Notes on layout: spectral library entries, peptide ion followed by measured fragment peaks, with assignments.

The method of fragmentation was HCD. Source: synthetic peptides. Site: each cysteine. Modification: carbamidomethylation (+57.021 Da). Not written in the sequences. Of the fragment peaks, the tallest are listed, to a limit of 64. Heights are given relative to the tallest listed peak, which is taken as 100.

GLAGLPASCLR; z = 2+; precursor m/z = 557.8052
143.118 4 a2
171.113 6 b2
197.128 1
239.175 2
242.150 5 b3
271.176 2 y2-NH3
275.171 1
299.171 14 b4
310.212 4
313.223 1
341.218 2
352.181 15 y6 2+
367.234 4
384.260 37 a5
394.245 1 b5-H2O
408.723 2 y7 2+
412.255 23 b5
470.219 2
472.753 3 y9 2+
478.733 3
535.266 2 y4
548.805 1 precursor-H2O 2+
606.303 2 y5
703.355 100 y6
764.394 1
816.439 2 y7
873.461 7 y8
944.498 4 y9
Est. probability: 99%

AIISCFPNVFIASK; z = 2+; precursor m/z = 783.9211
133.043 2 immonium C(cam)
147.113 3 y1
157.134 21 a2
173.128 2 IS-CO internal
185.128 49 b2
201.123 7 IS internal
234.145 9 y2
248.070 7 SC internal
253.191 5
280.111 2 CF-CO internal
298.212 25 b3
304.129 3
305.182 24 y3
308.106 2 CF internal
343.143 8 ISC-H2O internal
361.154 5 ISC internal
367.234 4 b4-H2O
385.244 13 b4
389.217 2
395.138 4 SCF internal
402.271 3
414.180 5
417.213 4
418.266 10 y4
432.191 5
466.174 2
480.226 2
488.250 3
508.222 6 ISCF internal
511.787 2 y9 2+
527.264 7 b5-H2O
545.275 6 b5
561.248 3
565.334 15 y5
571.324 2 PNVFI internal
579.259 8
591.802 13 y10 2+
601.334 8
635.318 12 y11 2+
642.359 2 PNVFIA internal
664.348 3
674.332 3 b6-H2O
675.351 3
682.853 4 y12-H2O 2+
691.860 35 y12 2+
693.349 3
705.304 2
748.405 2 y13 2+
774.915 4 precursor-H2O 2+
775.416 4 precursor-H2O 2+ isotope
778.448 4 y7
818.387 2
858.471 2 y8-NH3
875.498 100 y8
965.454 2
1002.508 6 b9
1022.566 54 y9
1139.558 2
1149.575 5 b10
1182.597 33 y10
1251.617 3 y11-H2O
1262.661 4 b11
1269.628 78 y11
1382.712 17 y12
Est. probability: 99%